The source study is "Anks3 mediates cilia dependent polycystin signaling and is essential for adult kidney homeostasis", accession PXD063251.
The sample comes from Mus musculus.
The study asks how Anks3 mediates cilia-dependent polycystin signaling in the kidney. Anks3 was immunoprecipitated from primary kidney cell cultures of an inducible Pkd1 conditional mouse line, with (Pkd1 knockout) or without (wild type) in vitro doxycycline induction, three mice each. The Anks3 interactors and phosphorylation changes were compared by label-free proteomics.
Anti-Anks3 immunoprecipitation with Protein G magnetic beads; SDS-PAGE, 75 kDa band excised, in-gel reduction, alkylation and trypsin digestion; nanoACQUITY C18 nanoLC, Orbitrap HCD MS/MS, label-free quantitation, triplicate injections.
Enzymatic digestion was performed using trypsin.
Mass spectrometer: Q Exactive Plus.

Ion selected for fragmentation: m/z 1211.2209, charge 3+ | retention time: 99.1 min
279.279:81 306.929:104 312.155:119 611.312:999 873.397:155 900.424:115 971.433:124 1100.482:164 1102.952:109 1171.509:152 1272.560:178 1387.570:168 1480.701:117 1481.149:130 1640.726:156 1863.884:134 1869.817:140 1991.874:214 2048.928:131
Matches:
#1 AVEGEGEPAAAHSDVLTEVEGPVDTAEASSDPHTEK, 90%
Modifications: none
Formula: C151H235N41O63
Monoisotopic mass: 3630.6445 Da
Precursor error: -1.0 ppm
Bonds covered: 9 of 35
Protein's organism: Mus musculus
Precursor neutral mass: 3630.641 Da
Annotated peaks: 611.312 y5+, 971.433 y9+, 1100.482 y10+, 1171.509 y11+, 1272.560 y12+, 1387.570 y13+, 1640.726 y16+, 1480.701 y29++, 1991.874 b20+, 2048.928 b21+, 873.397 b18-H2O++, 312.155 int PVD